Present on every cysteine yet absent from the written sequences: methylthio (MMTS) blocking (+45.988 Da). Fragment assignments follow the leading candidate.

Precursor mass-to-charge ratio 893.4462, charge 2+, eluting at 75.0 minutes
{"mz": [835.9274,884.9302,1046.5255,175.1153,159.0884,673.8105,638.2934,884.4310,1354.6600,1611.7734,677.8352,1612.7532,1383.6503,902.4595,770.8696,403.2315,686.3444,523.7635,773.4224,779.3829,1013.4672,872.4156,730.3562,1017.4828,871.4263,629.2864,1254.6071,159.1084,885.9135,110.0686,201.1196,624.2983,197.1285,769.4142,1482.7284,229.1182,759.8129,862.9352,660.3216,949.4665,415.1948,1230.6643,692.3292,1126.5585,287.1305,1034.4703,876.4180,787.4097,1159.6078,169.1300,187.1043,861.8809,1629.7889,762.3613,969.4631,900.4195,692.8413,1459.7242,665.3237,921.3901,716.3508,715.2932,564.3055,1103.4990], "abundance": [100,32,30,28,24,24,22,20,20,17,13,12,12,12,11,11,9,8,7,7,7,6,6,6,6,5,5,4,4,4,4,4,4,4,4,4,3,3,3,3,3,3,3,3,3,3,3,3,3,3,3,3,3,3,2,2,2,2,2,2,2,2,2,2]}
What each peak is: y3 +VER = 403.2315; y5 +QE = 660.3216; y6 +I = 773.4224; y7 +E = 902.4595; y8 +D = 1017.4828; y11++ +PTR = 686.3444; y12++ +W = 779.3829; y13++ +I = 835.9274; b2 +DI = 229.1182; b3 +W = 415.1948; b6 +PTR = 769.4142; b7 +D = 884.4310; b8 +E = 1013.4672; b9 +I = 1126.5585; b10 +Q = 1254.6071; b11 +E = 1383.6503; b11++ = 692.3292; b12 +V = 1482.7284; b13 +E = 1611.7734; y2-NH3 = 287.1305; y11-NH3 = 1354.6600; y11-NH3++ = 677.8352; y12-NH3++ = 770.8696; a2 = 201.1196; parent-NH3++ = 884.9302
Best candidate: DIWPTRDEIQEVER, 0.99
Modifications: none | Formula: C77H120N22O27 | Intensity explained: 56%

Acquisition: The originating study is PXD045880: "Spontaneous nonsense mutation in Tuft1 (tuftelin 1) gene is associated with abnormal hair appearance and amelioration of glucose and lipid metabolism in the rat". The sample was obtained from Rattus norvegicus. Recorded for this sample: strain: BXH6 recombinant inbred; material: liver; genotype: wild type. Peptides were generated by digestion with trypsin. Which instrument and fragmentation? Orbitrap Exploris 480 and HCD.